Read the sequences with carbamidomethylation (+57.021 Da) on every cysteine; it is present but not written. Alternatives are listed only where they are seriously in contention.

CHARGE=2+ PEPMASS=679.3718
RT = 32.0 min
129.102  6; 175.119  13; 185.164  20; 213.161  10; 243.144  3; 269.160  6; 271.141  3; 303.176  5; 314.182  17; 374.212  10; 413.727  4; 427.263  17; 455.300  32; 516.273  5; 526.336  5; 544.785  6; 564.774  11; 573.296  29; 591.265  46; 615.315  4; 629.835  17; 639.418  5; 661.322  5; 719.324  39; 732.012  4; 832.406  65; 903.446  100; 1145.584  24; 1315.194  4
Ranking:
1. VLK[GG]ALQGCAQR (0.99)
Elemental formula: C56H100N20O17S
Precursor mass error: -0.4 ppm
Share of listed intensity explained: 90%
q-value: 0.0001
Protein match: E3 ubiquitin-protein ligase MIB2 (Mib2, Q8R516)
Measured neutral mass: 1356.729 Da
Assigned peaks:
129.102  6 unknown; 175.119  13 y1; 185.164  20 a2; 213.161  10 b2; 243.144  3 unknown; 269.160  6 unknown; 271.141  3 unknown; 303.176  5 y2; 314.182  17 int(K[GG]A); 374.212  10 y3; 413.727  4 unknown; 427.263  17 int(LK[GG]A); 455.300  32 b3; 516.273  5 unknown; 526.336  5 b4; 544.785  6 unknown; 564.774  11 y9-NH3^2+; 573.296  29 y9^2+; 591.265  46 y5; 615.315  4 unknown; 629.835  17 y10^2+; 639.418  5 b5; 661.322  5 unknown; 719.324  39 y6; 732.012  4 unknown; 832.406  65 y7; 903.446  100 y8; 1145.584  24 y9; 1315.194  4 unknown

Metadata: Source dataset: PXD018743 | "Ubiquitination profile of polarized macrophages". Sample origin: Mus musculus. Recorded for this sample: material: macrophages; treatment: vehicle (PBS); extract: K-ε-GG ubiquitin remnant peptide enrichment. Protein cleavage by trypsin. Acquisition: HCD on Q Exactive.